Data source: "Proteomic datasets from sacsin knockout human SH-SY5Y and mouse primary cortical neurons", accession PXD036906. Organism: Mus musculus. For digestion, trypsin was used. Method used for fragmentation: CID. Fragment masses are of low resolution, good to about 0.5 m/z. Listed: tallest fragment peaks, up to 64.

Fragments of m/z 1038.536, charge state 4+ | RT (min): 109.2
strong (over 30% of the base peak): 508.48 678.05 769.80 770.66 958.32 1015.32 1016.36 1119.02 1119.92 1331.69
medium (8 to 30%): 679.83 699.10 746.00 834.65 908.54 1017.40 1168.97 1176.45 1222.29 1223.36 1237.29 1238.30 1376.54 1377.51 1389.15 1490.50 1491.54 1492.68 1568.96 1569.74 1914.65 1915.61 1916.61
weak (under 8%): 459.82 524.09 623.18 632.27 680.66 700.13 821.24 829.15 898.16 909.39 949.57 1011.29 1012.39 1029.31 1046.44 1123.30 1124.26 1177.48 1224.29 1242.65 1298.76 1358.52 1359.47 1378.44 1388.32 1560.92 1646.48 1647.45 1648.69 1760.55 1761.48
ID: [TMT6plex]-EIDLESIFSLNPDLVPDEDIEPSPELPPPSSSSK[TMT6plex] (90%)
PTMs: a TMT 6/10/11-plex tag on the N-terminus and a TMT 6/10/11-plex tag on K34
Formula: C179[13C]8H294N38[15N]2O65
Cleavages seen: 13 of 33
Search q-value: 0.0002
From protein: Kinesin-like protein KIF2A (Kif2a, P28740)
Protein's organism: Mus musculus
Precursor neutral mass: 4150.115 Da
Identified fragments:
821.24 → y6
459.82 → y7(2+)
1015.32 → y8
508.48 → y8(2+)
678.05 → y11(2+)
769.80 → y13(2+)
834.65 → y14(2+)
1119.02 → y19(2+)
1168.97 → y20(2+)
1388.32 → y24(2+)
829.15 → b5
1029.31 → b7
1176.45 → b8
1376.54 → b10
1490.50 → b11
746.00 → b11(2+)
908.54 → b14(2+)
1914.65 → b15
1242.65 → b20(2+)
1568.96 → b26(2+)
898.16 → b6-H2O
1011.29 → b7-H2O
1358.52 → b10-H2O
1569.74 → b12-H2O
1016.36 → y8 13C
1177.48 → b8 13C
1377.51 → b10 13C
1491.54 → b11 13C
1915.61 → b15 13C